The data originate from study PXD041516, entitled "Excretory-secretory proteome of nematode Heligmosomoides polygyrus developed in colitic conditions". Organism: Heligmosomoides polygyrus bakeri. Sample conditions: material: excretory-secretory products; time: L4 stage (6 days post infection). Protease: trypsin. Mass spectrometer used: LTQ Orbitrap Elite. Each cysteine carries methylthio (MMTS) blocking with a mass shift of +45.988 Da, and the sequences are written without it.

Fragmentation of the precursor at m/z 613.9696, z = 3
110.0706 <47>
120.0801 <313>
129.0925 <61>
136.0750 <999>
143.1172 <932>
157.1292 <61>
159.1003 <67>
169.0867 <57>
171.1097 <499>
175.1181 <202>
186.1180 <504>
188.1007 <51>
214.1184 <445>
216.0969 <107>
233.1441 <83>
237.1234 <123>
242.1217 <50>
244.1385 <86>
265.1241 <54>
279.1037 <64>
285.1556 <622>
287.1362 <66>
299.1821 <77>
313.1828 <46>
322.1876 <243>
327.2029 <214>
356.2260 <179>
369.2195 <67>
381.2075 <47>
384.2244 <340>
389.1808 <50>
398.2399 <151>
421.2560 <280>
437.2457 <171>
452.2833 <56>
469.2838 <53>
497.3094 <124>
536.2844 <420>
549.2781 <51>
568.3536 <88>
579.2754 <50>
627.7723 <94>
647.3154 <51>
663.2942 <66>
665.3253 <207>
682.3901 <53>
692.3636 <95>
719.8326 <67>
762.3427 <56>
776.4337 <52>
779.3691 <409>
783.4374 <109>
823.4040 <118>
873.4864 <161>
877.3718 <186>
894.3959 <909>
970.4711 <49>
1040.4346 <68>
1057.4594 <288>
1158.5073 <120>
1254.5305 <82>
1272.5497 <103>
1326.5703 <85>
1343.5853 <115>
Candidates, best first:
1. AVNVLANTYDNEDVFR: 99%
Molecular formula: C80H122N22O28
Theoretical neutral mass: 1838.8799 Da
Mass error: +3.8 ppm
Intensity explained: 73%
Order not fixed by the main ion series: A1-N3
Fragment assignments: 120.0801: imm F; 136.0750: imm Y; 143.1172: a2; 175.1181: y1; 214.1184: internal VN; 216.0969: internal NT; 285.1556: b3; 287.1362: internal ANT; 322.1876: y2; 327.2029: internal NVL; 384.2244: b4; 398.2399: internal NVLA; 421.2560: y3; 497.3094: b5; 536.2844: y4; 627.7723: y10-18^2+; 647.3154: y5-18; 663.2942: y11-18^2+; 665.3253: y5; 682.3901: b7; 719.8326: y12-18^2+; 762.3427: y6-17; 779.3691: y6; 783.4374: b8; 877.3718: y7-17; 894.3959: y7; 1040.4346: y8-17; 1057.4594: y8; 1158.5073: y9; 1254.5305: y10-18; 1272.5497: y10; 1326.5703: y11-17; 1343.5853: y11